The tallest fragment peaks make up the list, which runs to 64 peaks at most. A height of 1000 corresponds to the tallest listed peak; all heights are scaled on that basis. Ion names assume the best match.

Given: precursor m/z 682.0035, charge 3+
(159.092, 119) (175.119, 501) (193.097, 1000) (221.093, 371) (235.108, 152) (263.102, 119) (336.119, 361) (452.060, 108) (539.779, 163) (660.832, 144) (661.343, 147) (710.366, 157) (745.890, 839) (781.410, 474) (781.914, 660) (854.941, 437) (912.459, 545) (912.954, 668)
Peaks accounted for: y1 = 175.119 | y8++ = 539.779 | y10++ = 660.832 | y11++ = 710.366 | y12++ = 745.890 | y13++ = 781.410 | y14++ = 854.941 | y15++ = 912.459 | b2 = 221.093 | b3 = 336.119 | a2 = 193.097 | DF-CO internal = 235.108 | DF internal = 263.102 | Imm-W = 159.092 | y13++ M+1 = 781.914 | y15++ M+1 = 912.954
Best match: GYDFAAVLEWFAERVDR
Chance of being right: 99%
Theoretical neutral mass: 2042.9850 Da
Share of listed intensity explained: 96%
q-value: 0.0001
Precursor neutral mass: 2042.989 Da

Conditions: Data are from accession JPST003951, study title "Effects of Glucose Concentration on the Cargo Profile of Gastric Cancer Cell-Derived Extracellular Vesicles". Sample species: Mus musculus. The sample: strain: GAN-KP gastric cancer cells; material: extracellular vesicles from conditioned medium. enzyme=trypsin. The instrument in this experiment was Q Exactive.